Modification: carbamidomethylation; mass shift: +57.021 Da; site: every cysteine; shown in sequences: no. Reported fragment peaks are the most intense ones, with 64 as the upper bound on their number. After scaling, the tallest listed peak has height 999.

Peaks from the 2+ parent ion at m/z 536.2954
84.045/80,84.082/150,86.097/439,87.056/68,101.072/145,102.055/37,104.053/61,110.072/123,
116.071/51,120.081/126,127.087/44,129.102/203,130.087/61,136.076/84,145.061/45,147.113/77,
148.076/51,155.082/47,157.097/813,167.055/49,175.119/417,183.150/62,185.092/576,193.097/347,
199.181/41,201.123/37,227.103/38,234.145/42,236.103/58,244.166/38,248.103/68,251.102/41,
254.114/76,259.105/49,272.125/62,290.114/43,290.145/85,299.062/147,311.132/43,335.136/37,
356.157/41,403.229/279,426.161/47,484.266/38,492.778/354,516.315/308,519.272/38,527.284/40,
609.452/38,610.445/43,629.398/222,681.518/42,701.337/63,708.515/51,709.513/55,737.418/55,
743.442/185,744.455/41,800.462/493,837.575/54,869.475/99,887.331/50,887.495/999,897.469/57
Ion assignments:
- 175.119: y1
- 290.145: y2
- 403.229: y3
- 516.315: y4
- 629.398: y5
- 743.442: y6
- 800.462: y7
- 887.495: y8
- 492.778: y9 2+
- 185.092: b2
- 272.125: b3
- 897.469: b9
- 484.266: y9-NH3 2+
- 254.114: b3-H2O
- 311.132: b4-H2O
- 426.161: b5-NH3
- 157.097: a2
- 869.475: a9
- 527.284: p-H2O 2+
- 145.061: int(SG)
- 259.105: int(SGN)
- 356.157: int(PSGN)
- 86.097: imm(L/I)
- 87.056: imm(N)
Likeliest peptide: SPSGNLLLDR
Conf.: confident
Alternative assignments: none
PTMs: none
Chemical formula: C45H78N14O16
Calculated mass: 1070.5720 Da
Mass error: +3.9 ppm
Explained intensity: 67%
Backbone bonds with an ion: 9 of 9
Neutral mass: 1070.576 Da
Order not shown by the fragments: none

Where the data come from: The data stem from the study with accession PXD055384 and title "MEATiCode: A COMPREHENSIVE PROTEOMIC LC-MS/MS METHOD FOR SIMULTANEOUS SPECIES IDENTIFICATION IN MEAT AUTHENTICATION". Protease used: trypsin. MS/MS on Q Exactive, fragmentation by HCD.